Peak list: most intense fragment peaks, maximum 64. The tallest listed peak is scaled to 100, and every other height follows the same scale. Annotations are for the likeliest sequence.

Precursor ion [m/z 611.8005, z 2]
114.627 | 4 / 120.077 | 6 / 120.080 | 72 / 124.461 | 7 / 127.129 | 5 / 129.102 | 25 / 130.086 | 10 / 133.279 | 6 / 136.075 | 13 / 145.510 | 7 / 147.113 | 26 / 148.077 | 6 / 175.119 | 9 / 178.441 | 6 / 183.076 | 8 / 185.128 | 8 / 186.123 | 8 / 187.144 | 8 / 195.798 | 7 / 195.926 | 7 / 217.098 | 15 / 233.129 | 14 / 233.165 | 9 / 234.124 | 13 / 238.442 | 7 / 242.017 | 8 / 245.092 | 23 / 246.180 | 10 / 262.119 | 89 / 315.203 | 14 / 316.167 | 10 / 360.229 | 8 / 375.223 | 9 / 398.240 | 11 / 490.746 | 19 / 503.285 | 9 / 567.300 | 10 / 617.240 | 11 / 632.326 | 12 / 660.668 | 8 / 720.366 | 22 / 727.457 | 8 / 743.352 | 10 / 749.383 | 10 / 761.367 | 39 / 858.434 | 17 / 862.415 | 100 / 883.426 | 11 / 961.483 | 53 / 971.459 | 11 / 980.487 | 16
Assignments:
120.080  immonium F
129.102  y1-18
130.086  y1-17
147.113  y1
234.124  a2
245.092  b2-17
246.180  y2
262.119  b2
375.223  y3
503.285  y4
632.326  y5
743.352  y6-18
761.367  y6
862.415  y7
961.483  y8
Candidate sequences:
* FNVTEEQEVK (prob. 99%)
Chemical formula: C53H83N13O20
Monoisotopic mass: 1221.5877 Da
Explained intensity: 59%
Bonds covered: 8 of 9
Source protein: Short-chain dehydrogenase/reductase SDR (Fjoh_4263, A5FC04)
Protein's organism: Flavobacterium johnsoniae
Measured neutral mass: 1221.586 Da

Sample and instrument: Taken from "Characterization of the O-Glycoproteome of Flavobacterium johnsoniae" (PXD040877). Organism(s): Flavobacterium johnsoniae UW101. Sample details: strain: UW101; extract: SDS-PAGE gel bands, trypsin digest. Digestion of the proteins employed trypsin. Spectra from Orbitrap Fusion Lumos.